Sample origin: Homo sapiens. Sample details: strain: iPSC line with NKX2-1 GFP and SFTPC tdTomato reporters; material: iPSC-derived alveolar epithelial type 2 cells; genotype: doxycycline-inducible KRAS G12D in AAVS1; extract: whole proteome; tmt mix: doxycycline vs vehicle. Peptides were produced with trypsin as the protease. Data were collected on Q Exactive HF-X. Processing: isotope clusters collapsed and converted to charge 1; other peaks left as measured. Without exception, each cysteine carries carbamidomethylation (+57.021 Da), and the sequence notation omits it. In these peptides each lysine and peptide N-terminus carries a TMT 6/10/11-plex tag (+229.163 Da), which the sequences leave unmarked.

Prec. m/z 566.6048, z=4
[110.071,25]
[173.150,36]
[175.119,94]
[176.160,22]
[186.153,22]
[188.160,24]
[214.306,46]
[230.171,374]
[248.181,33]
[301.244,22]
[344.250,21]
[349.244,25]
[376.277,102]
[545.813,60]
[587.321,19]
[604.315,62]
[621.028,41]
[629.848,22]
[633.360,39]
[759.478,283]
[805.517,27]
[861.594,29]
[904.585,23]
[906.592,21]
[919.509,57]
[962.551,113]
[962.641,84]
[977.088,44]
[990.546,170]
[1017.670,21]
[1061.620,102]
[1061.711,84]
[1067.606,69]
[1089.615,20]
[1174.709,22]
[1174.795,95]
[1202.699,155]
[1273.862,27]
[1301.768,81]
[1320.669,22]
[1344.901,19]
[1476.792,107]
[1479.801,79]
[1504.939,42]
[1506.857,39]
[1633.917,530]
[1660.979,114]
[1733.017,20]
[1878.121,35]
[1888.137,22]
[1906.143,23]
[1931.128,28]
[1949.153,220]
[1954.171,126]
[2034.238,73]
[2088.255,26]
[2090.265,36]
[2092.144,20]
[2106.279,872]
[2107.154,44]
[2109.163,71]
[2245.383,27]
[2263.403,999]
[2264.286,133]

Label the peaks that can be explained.
y1 +K (376.28), y3 +QK (861.59), y4 +T (962.64), y5 +V (1061.71), y6 +I (1174.80), y7 +V (1273.86), y8 +A (1344.90), y9 +C (1504.94), b3 +GKD (759.48), b4 +C (919.51), b5 +A (990.55), b6 +V (1089.62), b7 +I (1202.70), b8 +V (1301.77), b11 +TQK (1888.14), a5 (962.55), a6 (1061.62), a7 (1174.71), precursor (2263.40), cleaved tag (230.17)

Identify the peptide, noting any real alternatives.
1. GKDCAVIVTQKK [confident]

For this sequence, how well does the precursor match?
The m/z calculates to 566.6049, so the error is -0.2 ppm.